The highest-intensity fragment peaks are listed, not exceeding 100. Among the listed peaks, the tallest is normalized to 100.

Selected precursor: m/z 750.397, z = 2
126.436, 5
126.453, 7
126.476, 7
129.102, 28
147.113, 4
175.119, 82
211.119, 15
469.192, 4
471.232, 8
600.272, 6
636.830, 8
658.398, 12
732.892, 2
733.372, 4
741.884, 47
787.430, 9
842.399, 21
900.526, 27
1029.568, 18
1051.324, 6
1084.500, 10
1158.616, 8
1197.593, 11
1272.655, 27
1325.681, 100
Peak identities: y1 +R 175.119, y5 658.398, y7 +IE 900.526, y8 +E 1029.568, y9 +E 1158.616, y10 +N 1272.655, y10++ 636.830, b4 471.232, b5 +E 600.272, b7 +IE 842.399, b9 +NQ 1084.500, b10 +L 1197.593, b11 +K 1325.681, b2-NH3 211.119, prec-NH3++ 741.884
Ranking:
1) ARNEEIENQLKR	secure
PTMs: none
Calculated mass: 1498.7852 Da
Bonds covered: 8 of 11
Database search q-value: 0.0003
Protein match: GSA1 (gsa1, B3KYI8)
Neutral mass: 1498.779 Da
Residues whose order the peaks leave open: A1-R2, I6-E7, N8-Q9

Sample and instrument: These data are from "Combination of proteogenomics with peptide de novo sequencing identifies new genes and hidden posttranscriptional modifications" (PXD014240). This one is from Sordaria macrospora. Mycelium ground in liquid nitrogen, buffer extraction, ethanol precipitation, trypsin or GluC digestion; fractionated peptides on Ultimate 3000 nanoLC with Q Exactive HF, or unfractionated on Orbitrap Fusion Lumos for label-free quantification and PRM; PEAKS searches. Conditions of this sample: strain: R19027 (wild type); genotype: wild type; genome: PRJNA391581; material: mycelium; time: 7 days; medium: BMM liquid medium; method: trypsin digestion, pH 8. Proteolytic enzyme: trypsin.